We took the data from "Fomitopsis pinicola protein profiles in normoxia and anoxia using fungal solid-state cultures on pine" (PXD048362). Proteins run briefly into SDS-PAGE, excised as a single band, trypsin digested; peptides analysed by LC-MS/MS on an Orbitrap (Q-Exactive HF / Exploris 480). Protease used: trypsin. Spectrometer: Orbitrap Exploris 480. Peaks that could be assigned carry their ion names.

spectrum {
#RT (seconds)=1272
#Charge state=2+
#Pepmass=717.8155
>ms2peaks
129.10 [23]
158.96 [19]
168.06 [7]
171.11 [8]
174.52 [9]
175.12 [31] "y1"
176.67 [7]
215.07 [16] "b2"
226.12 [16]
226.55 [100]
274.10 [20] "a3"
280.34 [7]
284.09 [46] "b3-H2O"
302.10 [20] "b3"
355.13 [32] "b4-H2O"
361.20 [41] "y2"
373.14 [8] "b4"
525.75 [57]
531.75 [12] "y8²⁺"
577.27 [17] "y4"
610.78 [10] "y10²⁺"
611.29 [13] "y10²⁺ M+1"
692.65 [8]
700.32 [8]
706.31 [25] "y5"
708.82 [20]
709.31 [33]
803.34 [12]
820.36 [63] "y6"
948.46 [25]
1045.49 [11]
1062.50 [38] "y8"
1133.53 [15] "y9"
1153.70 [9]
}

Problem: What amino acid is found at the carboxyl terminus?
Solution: The residue is arginine (R).

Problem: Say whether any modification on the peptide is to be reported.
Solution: Yes. Modification(s): acetylation on the N-terminus.

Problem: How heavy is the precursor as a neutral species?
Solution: Computed: 1433.616 Da. Method: (m/z − 1.00728) × 2.

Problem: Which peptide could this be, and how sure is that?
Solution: [+42.0106]-GDSANKNESEWR
Confidence: 99%

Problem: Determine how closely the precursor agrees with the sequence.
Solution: The mass error is -0.5 ppm, as the calculated m/z is 717.8158.